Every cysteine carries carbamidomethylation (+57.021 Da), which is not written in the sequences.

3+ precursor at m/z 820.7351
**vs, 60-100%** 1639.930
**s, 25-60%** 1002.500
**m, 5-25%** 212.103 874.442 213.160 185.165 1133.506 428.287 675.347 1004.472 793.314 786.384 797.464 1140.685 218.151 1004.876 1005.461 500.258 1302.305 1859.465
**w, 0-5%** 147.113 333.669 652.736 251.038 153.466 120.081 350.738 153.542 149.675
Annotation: 120.081 = immonium F | 147.113 = y1 | 185.165 = a2 | 213.160 = b2 | 218.151 = y2 | 428.287 = y4 | 675.347 = y6 | 786.384 = y7-NH3 | 874.442 = y8 | 1002.500 = y10
Likeliest peptide: VLEPGQTM[Oxidation]DFPNIGAAQCSPLAK
ID confidence: 90%
Calculated mass: 2459.1825 Da; Cleavages seen: 7 of 22; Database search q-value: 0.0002; Protein match: NFU1 iron-sulfur cluster scaffold homolog, mitochondrial (LOC113491763, A0A7E5V8Y0); Residues: 79-101; Stretches of unproven order: V1-L2, E3-I13, G14-A15, A16-Q17, C18-S19, P20-L21

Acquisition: Species listed for the study: Spodoptera frugiperda and Trichoplusia ni. The sample: strain: High Five; material: cells; extract: tryptic peptides, high pH reversed-phase prefractionated; method: MaxQuant Andromeda peak list, HCD FTMS. Protease used: trypsin. Charge deconvolution was applied to those fragments whose charge was readable.